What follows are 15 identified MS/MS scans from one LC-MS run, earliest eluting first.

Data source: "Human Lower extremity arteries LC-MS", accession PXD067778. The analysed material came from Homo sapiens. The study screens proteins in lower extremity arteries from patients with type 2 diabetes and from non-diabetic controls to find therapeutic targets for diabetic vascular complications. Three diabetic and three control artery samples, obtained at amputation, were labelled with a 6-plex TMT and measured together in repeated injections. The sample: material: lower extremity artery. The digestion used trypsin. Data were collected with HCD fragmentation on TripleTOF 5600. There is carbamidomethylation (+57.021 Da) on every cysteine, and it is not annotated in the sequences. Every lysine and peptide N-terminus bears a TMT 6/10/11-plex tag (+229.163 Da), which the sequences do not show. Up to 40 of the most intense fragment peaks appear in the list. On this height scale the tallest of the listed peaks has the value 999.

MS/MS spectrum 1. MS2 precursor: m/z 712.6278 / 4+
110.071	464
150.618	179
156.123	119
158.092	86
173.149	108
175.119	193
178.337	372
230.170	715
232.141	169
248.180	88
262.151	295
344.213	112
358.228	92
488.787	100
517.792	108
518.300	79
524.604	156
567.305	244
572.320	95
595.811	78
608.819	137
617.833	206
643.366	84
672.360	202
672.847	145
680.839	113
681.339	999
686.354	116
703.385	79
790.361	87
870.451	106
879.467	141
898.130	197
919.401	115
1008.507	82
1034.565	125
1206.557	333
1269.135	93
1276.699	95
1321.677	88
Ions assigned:
- y1, 175.12
- y2, 262.15
- y7, 1034.57
- y7^2, 517.79
- y9, 1276.70
- y10^2, 703.39
- b1, 358.23
- b5^2, 567.31
- b6^2, 617.83
- b7^2, 686.35
- b9^3, 524.60
- y1-NH3, 158.09
- b6-H2O^2, 608.82
- imm. H, 110.07
- intact tag, 230.17
Match: QKCEETHAELEASQKESR - high
Elemental formula: C110[13C]12H202N31[15N]3O41S; Cleavages seen: 9 of 17; Protein: Myosin-1 (MYH1, P12882); Position in protein: 1462-1479

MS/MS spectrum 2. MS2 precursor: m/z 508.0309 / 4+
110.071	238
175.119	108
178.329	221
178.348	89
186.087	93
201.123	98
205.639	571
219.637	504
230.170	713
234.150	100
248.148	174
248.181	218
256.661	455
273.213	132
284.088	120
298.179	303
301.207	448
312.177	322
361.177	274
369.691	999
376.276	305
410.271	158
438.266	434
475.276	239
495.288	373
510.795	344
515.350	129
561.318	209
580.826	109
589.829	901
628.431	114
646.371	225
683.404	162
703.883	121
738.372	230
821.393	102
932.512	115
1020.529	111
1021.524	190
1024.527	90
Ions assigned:
- y1, 376.28
- y5^3, 298.18
- y6^2, 475.28
- y7^2, 510.80
- y8^2, 561.32
- y9^2, 589.83
- y10^2, 646.37
- y11^2, 703.88
- b1, 301.21
- b2, 438.27
- b2^2, 219.64
- b3, 495.29
- b3^2, 248.15
- b4^2, 312.18
- b5, 738.37
- b5^2, 369.69
- y2-NH3, 515.35
- y3-NH3, 628.43
- y6-NH3, 932.51
- y9-H2O^2, 580.83
- b5-NH3^2, 361.18
- a1, 273.21
- a2, 410.27
- GQ internal, 186.09
- imm. H, 110.07
- intact tag, 230.17
Match: AHGQDLGTAGSCLRK - high
Elemental formula: C79[13C]8H147N25[15N]2O26S; Cleavages seen: 11 of 14; Protein: Collagen alpha-1(IV) chain (COL4A1, P02462); Position in protein: 1482-1496

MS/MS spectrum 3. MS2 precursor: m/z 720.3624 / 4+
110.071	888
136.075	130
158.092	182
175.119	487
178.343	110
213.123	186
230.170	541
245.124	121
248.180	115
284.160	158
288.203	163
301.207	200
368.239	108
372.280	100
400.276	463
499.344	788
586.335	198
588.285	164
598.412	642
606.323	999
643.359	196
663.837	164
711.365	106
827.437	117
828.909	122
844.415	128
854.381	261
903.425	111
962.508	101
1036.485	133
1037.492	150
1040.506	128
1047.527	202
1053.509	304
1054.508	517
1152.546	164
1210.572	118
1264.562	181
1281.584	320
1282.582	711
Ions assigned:
- y1, 175.12
- y6, 588.29
- y9, 903.43
- y17^2, 828.91
- b1, 301.21
- b2, 400.28
- b3, 499.34
- b4, 598.41
- b5^2, 368.24
- y1-NH3, 158.09
- a2, 372.28
- imm. H, 110.07
- intact tag, 230.17
Match: AVVVHAGEDDLGRGGNQASVENGNAGR - fairly high
Elemental formula: C114[13C]4H193N40[15N]O43; Cleavages seen: 9 of 26; Protein: Extracellular superoxide dismutase [Cu-Zn] (SOD3, P08294); Position in protein: 177-203

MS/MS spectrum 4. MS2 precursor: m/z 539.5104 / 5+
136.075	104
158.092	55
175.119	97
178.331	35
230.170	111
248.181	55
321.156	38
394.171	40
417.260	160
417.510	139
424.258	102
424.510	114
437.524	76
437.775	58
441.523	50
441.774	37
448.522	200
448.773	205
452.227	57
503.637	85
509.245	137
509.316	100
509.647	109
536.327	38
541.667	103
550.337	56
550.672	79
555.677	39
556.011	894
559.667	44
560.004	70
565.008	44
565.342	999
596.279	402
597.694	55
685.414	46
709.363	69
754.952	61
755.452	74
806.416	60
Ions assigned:
- y1, 175.12
- y4, 452.23
- y5, 509.25
- y6, 596.28
- y7, 709.36
- y8, 806.42
- b8^2, 685.41
- b9^3, 509.32
- b10^3, 541.67
- b11^3, 565.34
- b12^3, 597.69
- y1-NH3, 158.09
- y2-NH3, 321.16
- b9-NH3^2, 754.95
- imm. Y, 136.08
- intact tag, 230.17
- b9^3 13C, 509.65
- b9-NH3^2 13C, 755.45
Match: KREEAPSLRPAPPPISGGGYR - high
Elemental formula: C114[13C]8H199N33[15N]2O33; Cleavages seen: 11 of 20; Protein: Fibrinogen beta chain (FGB, P02675); Position in protein: 52-72

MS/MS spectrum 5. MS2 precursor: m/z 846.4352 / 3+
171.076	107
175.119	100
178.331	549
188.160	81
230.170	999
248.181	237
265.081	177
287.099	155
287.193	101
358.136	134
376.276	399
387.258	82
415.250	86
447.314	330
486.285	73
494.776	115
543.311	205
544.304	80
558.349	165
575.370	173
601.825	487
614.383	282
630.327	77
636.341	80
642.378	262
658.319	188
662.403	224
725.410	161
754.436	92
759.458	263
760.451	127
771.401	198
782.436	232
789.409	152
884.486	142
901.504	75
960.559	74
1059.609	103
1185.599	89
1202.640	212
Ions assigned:
- y1, 376.28
- y2, 447.31
- y3, 575.37
- y4, 662.40
- y5, 759.46
- b5, 901.50
- b6^2, 494.78
- b7^2, 544.30
- b8, 1202.64
- b8^2, 601.83
- y3-NH3, 558.35
- b3-NH3, 658.32
- b4-NH3, 771.40
- b5-NH3, 884.49
- b8-NH3, 1185.60
- intact tag, 230.17
Match: CREILSVDCSTNNPSQAK - high
Elemental formula: C98[13C]8H179N29[15N]2O36S2; Cleavages seen: 9 of 17; Protein: Clusterin (CLU, P10909); Position in protein: 305-322

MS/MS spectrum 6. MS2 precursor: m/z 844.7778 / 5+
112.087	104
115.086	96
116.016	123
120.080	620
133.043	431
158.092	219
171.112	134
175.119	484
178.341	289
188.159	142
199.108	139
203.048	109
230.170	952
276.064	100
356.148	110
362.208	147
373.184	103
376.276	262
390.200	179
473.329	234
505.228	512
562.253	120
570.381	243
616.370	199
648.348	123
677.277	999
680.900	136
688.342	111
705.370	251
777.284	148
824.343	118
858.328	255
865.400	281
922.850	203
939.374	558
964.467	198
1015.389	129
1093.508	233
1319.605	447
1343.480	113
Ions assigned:
- y1, 175.12
- y5, 648.35
- y6, 705.37
- y7, 865.40
- y8, 964.47
- y9, 1093.51
- y11, 1319.61
- b1, 390.20
- b2, 505.23
- b3, 562.25
- b4, 677.28
- b5, 824.34
- b6, 939.37
- b9, 1343.48
- b12^2, 858.33
- b13^2, 922.85
- b15^2, 1015.39
- y1-NH3, 158.09
- y6-NH3, 688.34
- a1, 362.21
- PT-CO internal, 171.11
- PT internal, 199.11
- DC internal, 276.06
- PEE internal, 356.15
- DRT internal, 373.18
- imm. R-NH3, 112.09
- imm. F, 120.08
- imm. C(cam), 133.04
- intact tag, 230.17
Match: CDGDFDCEDRTDEANCPTKRPEEVCGPTQFR - high
Elemental formula: C166[13C]8H269N49[15N]2O63S4; Cleavages seen: 17 of 30; Protein: Basement membrane-specific heparan sulfate proteoglycan core protein (HSPG2, P98160); Position in protein: 344-374

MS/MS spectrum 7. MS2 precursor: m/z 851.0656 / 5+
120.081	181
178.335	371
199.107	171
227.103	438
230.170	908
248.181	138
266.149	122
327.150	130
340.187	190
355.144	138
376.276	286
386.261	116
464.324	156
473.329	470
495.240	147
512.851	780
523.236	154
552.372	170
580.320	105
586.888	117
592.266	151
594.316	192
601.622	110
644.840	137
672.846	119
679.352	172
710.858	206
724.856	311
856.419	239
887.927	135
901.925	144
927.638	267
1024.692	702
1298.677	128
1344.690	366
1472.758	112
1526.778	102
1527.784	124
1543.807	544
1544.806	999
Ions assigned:
- y1, 376.28
- y2, 473.33
- y4, 927.64
- y4^2, 464.32
- y5, 1024.69
- y5^2, 512.85
- b3, 592.27
- b6^2, 594.32
- b7^2, 644.84
- b8^2, 724.86
- b11^2, 901.93
- b11^3, 601.62
- PAP internal, 266.15
- PEL internal, 340.19
- CPP internal, 355.14
- PPCPA internal, 523.24
- PPK internal, 552.37
- imm. F, 120.08
- intact tag, 230.17
Match: SCDKTHTCPPCPAPELLGGPSVFLFPPKPK - fairly high
Elemental formula: C182[13C]16H312N42[15N]4O50S3; Cleavages seen: 9 of 29

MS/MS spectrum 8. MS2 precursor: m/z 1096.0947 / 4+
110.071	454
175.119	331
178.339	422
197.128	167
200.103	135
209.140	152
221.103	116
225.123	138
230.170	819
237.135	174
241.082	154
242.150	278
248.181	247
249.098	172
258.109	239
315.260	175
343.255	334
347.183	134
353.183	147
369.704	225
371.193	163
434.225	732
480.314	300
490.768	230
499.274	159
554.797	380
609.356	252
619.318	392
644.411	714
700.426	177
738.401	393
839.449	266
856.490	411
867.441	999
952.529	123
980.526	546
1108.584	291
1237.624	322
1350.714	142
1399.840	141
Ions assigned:
- y1, 175.12
- y6, 644.41
- y8, 856.49
- y11, 1399.84
- y11^2, 700.43
- b1, 343.26
- b2, 480.31
- b3, 609.36
- b4, 738.40
- b4^2, 369.70
- b5, 867.44
- b5^2, 434.23
- b6, 980.53
- b6^2, 490.77
- b7, 1108.58
- b7^2, 554.80
- b8, 1237.62
- b8^2, 619.32
- b9, 1350.71
- a1, 315.26
- a5, 839.45
- a6, 952.53
- QA internal, 200.10
- HV-CO internal, 209.14
- HV internal, 237.14
- IQ internal, 242.15
- QE internal, 258.11
- EIQ-H2O internal, 353.18
- EIQ internal, 371.19
- imm. H, 110.07
- intact tag, 230.17
Match: LHEEEIQELQAQIQEQHVQIDVDVSKPDLTAALR - fairly high
Elemental formula: C185[13C]8H316N50[15N]2O63; Cleavages seen: 13 of 33; Protein: Vimentin (VIM, P08670); Position in protein: 237-270

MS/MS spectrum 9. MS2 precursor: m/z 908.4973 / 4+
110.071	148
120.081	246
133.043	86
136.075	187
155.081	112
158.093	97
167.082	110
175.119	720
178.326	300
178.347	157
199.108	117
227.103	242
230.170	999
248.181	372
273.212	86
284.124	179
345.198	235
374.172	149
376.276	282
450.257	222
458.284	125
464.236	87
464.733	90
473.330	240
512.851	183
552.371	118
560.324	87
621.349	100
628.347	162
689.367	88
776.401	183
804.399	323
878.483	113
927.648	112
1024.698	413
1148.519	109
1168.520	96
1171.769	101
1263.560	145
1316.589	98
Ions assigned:
- y1, 376.28
- y2, 473.33
- y4, 927.65
- y5, 1024.70
- y5^2, 512.85
- y6, 1171.77
- b2, 450.26
- b5, 804.40
- b8, 1148.52
- b10, 1316.59
- a5, 776.40
- PEF internal, 374.17
- PPK internal, 552.37
- imm. F, 120.08
- imm. C(cam), 133.04
- imm. Y, 136.08
- intact tag, 230.17
Match: YGPPCPSCPAPEFLGGPSVFLFPPKPK - fairly high
Elemental formula: C164[13C]12H263N34[15N]3O41S2; Cleavages seen: 9 of 26; Protein: Immunoglobulin heavy constant gamma 4 (IGHG4, P01861); Position in protein: 102-128

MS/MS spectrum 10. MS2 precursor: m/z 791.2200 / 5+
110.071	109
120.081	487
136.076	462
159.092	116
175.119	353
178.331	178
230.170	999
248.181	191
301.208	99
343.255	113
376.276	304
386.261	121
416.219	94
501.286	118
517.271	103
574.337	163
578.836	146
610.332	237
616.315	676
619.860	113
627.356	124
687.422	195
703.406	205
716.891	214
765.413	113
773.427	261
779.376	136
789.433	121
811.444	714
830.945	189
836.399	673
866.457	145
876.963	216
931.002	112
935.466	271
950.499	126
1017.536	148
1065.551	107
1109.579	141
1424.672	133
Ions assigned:
- y1, 175.12
- b1, 301.21
- b3, 501.29
- b4, 616.32
- b5, 779.38
- b6, 836.40
- b7, 935.47
- b9^2, 703.41
- b11^2, 811.44
- b12^2, 876.96
- b13^2, 950.50
- y6-CH4SO, 627.36
- KTD internal, 574.34
- IKTD internal, 687.42
- imm. F, 120.08
- imm. Y, 136.08
- intact tag, 230.17
Match: AAEDYGVIKTDMFQTVDLFEGKDM(ox)AAVQR - fairly high
Elemental formula: C166[13C]12H282N39[15N]3O54S2; Cleavages seen: 11 of 28; Protein: Transgelin (TAGLN, Q01995); Position in protein: 100-128

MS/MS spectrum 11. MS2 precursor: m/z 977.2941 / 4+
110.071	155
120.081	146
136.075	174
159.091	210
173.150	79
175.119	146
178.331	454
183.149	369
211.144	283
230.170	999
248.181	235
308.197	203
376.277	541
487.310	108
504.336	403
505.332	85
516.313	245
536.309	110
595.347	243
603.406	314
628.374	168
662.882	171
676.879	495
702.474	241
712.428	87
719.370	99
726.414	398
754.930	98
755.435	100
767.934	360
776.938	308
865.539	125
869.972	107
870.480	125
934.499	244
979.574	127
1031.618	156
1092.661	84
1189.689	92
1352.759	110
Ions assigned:
- y1, 376.28
- y2, 504.34
- y3, 603.41
- y4, 702.47
- y5, 865.54
- y6, 979.57
- y7, 1092.66
- b5, 1031.62
- b5^2, 516.31
- b7, 1189.69
- b7^2, 595.35
- b8, 1352.76
- b8^2, 676.88
- b9^2, 726.41
- b10^2, 776.94
- b11^2, 869.97
- b12^2, 934.50
- y2-NH3, 487.31
- b10-H2O^2, 767.93
- PI-CO internal, 183.15
- PI internal, 211.14
- PPI internal, 308.20
- PPIID internal, 536.31
- imm. Y, 136.08
- imm. W, 159.09
- intact tag, 230.17
- b11^2 13C, 870.48
Match: EISKDSAYVTWEPPIIDGGSPIINYVVQK - high
Elemental formula: C172[13C]12H288N37[15N]3O52; Cleavages seen: 14 of 28; Protein: Titin (TTN, Q8WZ42); Position in protein: 20724-20752

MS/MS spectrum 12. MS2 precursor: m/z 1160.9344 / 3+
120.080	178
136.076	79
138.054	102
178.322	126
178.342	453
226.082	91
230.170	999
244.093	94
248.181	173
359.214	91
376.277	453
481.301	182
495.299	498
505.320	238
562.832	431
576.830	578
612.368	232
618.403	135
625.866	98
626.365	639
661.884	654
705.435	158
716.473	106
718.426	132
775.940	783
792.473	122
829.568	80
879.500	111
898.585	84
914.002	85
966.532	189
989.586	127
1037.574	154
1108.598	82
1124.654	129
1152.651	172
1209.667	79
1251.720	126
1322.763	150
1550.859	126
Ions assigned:
- y1, 376.28
- y2, 505.32
- y3, 618.40
- y4, 705.44
- y5, 792.47
- y6, 879.50
- y7, 966.53
- y8, 1037.57
- y9, 1108.60
- y10, 1209.67
- b1, 359.21
- b2, 716.47
- b4, 989.59
- b4^2, 495.30
- b5, 1152.65
- b5^2, 576.83
- b6, 1251.72
- b6^2, 626.37
- b7, 1322.76
- b7^2, 661.88
- b8^2, 718.43
- b9, 1550.86
- b9^2, 775.94
- b11^2, 914.00
- a5, 1124.65
- EN-H2O internal, 226.08
- EN internal, 244.09
- imm. F, 120.08
- imm. Y, 136.08
- intact tag, 230.17
Match: EKLCYVALDFENEMATAASSSSLEK - high
Elemental formula: C143[13C]12H249N32[15N]3O50S2; Cleavages seen: 19 of 24

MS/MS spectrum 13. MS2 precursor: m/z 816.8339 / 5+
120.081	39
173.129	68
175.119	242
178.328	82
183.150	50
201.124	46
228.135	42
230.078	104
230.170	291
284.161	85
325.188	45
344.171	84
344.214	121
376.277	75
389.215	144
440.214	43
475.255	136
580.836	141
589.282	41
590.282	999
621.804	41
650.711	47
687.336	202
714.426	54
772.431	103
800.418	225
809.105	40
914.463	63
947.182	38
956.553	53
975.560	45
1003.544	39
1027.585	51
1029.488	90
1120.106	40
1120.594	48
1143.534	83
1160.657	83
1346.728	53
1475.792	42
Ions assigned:
- y1, 175.12
- y3, 389.22
- y7, 1160.66
- y7^2, 580.84
- y9, 1346.73
- y12^2, 975.56
- y12^3, 650.71
- y15^2, 1120.11
- b1, 344.21
- b2, 475.26
- b3, 590.28
- b4, 687.34
- b5, 800.42
- b6, 914.46
- b7, 1029.49
- b8, 1143.53
- VT-CO internal, 173.13
- VT internal, 201.12
- LN internal, 228.14
- ND internal, 230.08
- PLN internal, 325.19
- DPLN internal, 440.21
- imm. F, 120.08
- intact tag, 230.17
Match: NMDPLNDNVTSLLNASSDKFVADLWKDVDR - fairly high
Elemental formula: C170[13C]12H290N43[15N]3O57S; Cleavages seen: 14 of 29; Protein: Myosin-11 (MYH11, P35749); Position in protein: 595-624

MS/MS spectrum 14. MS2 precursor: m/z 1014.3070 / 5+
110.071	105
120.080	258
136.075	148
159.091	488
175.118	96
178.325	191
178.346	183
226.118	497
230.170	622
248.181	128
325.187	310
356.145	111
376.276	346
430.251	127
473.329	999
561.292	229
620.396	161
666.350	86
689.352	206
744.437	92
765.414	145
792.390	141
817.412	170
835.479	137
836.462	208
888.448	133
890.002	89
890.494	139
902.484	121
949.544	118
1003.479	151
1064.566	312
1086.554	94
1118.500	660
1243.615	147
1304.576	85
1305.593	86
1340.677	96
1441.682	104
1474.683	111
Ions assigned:
- y1, 376.28
- y2, 473.33
- y3, 620.40
- y5, 835.48
- y18^3, 792.39
- b2, 430.25
- b3, 561.29
- b4, 689.35
- b5, 817.41
- b6, 888.45
- b7, 1003.48
- b8, 1118.50
- b9, 1304.58
- b11, 1474.68
- PQ internal, 226.12
- VPQ internal, 325.19
- PEE internal, 356.15
- imm. H, 110.07
- imm. F, 120.08
- imm. Y, 136.08
- imm. W, 159.09
- intact tag, 230.17
Match: EAMQQADDWLGVPQVITPEEIIHPDVDEHSVM(ox)TYLSQFPK - fairly high
Elemental formula: C221[13C]8H350N52[15N]2O71S2; Cleavages seen: 14 of 39; Protein: Filamin-B (FLNB, O75369); Position in protein: 200-239

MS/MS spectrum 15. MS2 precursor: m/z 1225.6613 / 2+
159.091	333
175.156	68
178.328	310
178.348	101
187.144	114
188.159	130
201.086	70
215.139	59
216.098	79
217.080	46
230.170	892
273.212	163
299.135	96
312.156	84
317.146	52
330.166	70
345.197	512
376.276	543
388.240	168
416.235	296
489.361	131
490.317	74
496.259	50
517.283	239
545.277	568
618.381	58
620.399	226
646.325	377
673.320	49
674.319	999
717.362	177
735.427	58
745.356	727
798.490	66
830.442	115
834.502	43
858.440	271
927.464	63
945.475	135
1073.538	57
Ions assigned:
- y1, 376.28
- y2, 489.36
- y3, 620.40
- y4, 735.43
- y5, 834.50
- b1, 345.20
- b2, 416.24
- b3, 545.28
- b4, 674.32
- b5, 745.36
- b6, 858.44
- b7, 945.48
- b8, 1073.54
- b7-H2O, 927.46
- a2, 388.24
- a3, 517.28
- a4, 646.33
- a5, 717.36
- a6, 830.44
- TI-CO internal, 187.14
- AE internal, 201.09
- TI internal, 215.14
- SQ internal, 216.10
- DT internal, 217.08
- SQT-H2O internal, 299.14
- TID-H2O internal, 312.16
- SQT internal, 317.15
- TID internal, 330.17
- intact tag, 230.17
Match: DAEEAISQTIDTIVDMIK - high
Elemental formula: C100[13C]8H182N22[15N]2O37S; Cleavages seen: 13 of 17; Protein: Collagen alpha-1(VI) chain (COL6A1, P12109); Position in protein: 223-240